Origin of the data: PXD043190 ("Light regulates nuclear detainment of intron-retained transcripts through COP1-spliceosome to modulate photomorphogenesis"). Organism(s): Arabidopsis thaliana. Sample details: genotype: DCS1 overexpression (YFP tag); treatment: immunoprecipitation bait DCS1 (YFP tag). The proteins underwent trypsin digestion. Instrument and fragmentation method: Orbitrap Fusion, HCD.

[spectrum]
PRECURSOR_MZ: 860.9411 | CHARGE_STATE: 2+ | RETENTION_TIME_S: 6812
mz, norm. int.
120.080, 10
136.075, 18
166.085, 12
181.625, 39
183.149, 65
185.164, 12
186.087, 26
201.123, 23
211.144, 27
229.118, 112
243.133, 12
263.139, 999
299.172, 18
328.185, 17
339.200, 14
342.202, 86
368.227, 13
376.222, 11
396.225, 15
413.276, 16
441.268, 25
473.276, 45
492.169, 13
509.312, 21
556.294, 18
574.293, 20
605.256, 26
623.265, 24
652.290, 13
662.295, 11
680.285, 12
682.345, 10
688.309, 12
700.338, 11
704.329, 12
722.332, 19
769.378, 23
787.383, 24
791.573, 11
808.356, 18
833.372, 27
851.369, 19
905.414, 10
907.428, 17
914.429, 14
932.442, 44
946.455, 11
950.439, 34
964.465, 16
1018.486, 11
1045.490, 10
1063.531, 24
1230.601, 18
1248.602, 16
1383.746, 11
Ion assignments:
- 120.080: imm F
- 136.075: imm Y
- 166.085: y1
- 183.149: int(PL-CO)
- 186.087: int(GQ)
- 201.123: a2
- 211.144: int(PL)
- 229.118: b2
- 243.133: int(EL)
- 263.139: y2
- 299.172: int(LGQ)
- 328.185: int(LVD)
- 339.200: int(QPL)
- 342.202: b3
- 376.222: y3
- 396.225: int(LGQP)
- 413.276: a4
- 441.268: b4
- 473.276: y4
- 556.294: b5
- 682.345: b7-H2O
- 700.338: b7
- 769.378: b8-H2O
- 787.383: b8
- 932.442: b9-H2O
- 950.439: b9
- 1063.531: b10
- 1230.601: b12-H2O
- 1248.602: b12
Proposed sequence: VELVDGSSYLGQPLPF (99%)
Modified residues: none
Formula: C80H121N17O25
Theoretical neutral mass: 1719.8720 Da
Precursor error: -2.5 ppm
Explained intensity: 81%
Bond coverage: 12 of 15
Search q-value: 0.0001
Specificity: one end was not made by the enzyme
Residues whose order the peaks leave open: V1-E2, G6-S7, G11-Q12